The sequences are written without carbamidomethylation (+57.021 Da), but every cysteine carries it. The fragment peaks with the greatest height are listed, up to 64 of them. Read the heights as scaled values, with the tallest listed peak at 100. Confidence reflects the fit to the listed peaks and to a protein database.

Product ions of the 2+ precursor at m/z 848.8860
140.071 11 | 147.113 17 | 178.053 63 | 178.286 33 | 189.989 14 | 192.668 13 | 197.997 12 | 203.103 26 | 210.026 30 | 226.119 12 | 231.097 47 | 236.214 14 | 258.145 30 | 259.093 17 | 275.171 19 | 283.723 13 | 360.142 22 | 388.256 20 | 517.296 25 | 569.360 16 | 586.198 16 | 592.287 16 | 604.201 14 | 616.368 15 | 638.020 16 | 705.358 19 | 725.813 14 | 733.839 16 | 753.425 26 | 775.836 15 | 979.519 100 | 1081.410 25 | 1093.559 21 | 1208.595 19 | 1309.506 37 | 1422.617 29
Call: TEEEDNPEHVEIQK
Reliability: secure, 99%
Elemental formula: C70H109N19O30
Mass error: -0.8 ppm
Explained intensity: 68%
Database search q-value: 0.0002
Source protein: U3 small nucleolar ribonucleoprotein protein MPP10 (Mphosph10, Q810V0)
Location: 486-499
Organism: Mus musculus
Measured neutral mass: 1695.757 Da
Assigned peaks: 147.113 y1 | 203.103 a2 | 231.097 b2 | 258.145 y2-NH3 | 259.093 EE internal | 275.171 y2 | 360.142 b3 | 388.256 y3 | 517.296 y4 | 586.198 b5-H2O | 604.201 b5 | 616.368 y5 | 705.358 PEHVEI internal | 733.839 y12(2+) | 753.425 y6 | 775.836 b13(2+) | 979.519 y8 | 1081.410 b9 | 1093.559 y9 | 1208.595 y10 | 1309.506 b11 | 1422.617 b12

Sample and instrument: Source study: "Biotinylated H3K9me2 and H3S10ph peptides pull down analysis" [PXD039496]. Material from Mus musculus was analysed. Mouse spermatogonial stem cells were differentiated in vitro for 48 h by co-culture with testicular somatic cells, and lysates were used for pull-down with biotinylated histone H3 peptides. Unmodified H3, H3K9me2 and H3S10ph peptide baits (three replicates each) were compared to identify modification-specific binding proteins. Sample details: strain: EGFP-SSC cell line; material: spermatogonial stem cell lysate; treatment: H3S10ph peptide bait; time: 48 h differentiation co-culture; extract: biotin-streptavidin peptide pull-down, on-bead digest. The protease here was trypsin. Acquisition instrument: Orbitrap Fusion Lumos. Fragment peaks have been charge-reduced to 1+ wherever their charge could be determined.